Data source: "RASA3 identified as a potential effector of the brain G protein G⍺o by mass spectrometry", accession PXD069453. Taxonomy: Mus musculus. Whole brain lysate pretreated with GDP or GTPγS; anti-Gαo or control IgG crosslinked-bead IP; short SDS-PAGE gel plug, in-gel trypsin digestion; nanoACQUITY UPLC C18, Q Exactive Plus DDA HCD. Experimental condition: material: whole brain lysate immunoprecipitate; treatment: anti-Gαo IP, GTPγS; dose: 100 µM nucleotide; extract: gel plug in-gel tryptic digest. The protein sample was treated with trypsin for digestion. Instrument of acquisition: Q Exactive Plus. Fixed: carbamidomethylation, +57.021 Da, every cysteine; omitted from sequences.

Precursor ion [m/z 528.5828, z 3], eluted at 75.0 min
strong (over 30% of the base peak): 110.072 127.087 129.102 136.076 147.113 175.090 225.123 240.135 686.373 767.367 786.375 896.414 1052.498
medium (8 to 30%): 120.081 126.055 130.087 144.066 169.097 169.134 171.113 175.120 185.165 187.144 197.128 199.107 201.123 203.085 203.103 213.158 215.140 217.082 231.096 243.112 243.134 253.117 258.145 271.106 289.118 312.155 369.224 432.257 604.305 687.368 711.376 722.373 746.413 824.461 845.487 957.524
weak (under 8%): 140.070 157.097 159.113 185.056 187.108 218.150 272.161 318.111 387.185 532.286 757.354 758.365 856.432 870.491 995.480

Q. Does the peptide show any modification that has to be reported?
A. No reportable modification.

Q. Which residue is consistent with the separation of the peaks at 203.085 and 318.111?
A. Peak-to-peak difference 115.026; matches aspartate (D), residue mass 115.027.

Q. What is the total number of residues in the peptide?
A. 14 amino acid residues.

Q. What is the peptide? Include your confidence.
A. AMDTLGVEYGDKER
Confidence: 0.99

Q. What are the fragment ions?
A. 175.090 a2, 136.076 Imm-Y, 1052.498 y9, 896.414 y7, 767.367 y6, 175.120 y1, 604.305 y5, 432.257 y3, 203.085 b2, 995.480 y8, 318.111 b3, 272.161 internal-TLG, 387.185 internal-DTLG

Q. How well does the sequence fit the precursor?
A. Calc. m/z 528.5839, error -2.0 ppm.

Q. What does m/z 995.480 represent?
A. Assignment for m/z 995.480: y8, i.e. the last 8 residues (VEYGDKER), charge 1+.

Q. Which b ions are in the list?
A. b2 and b3.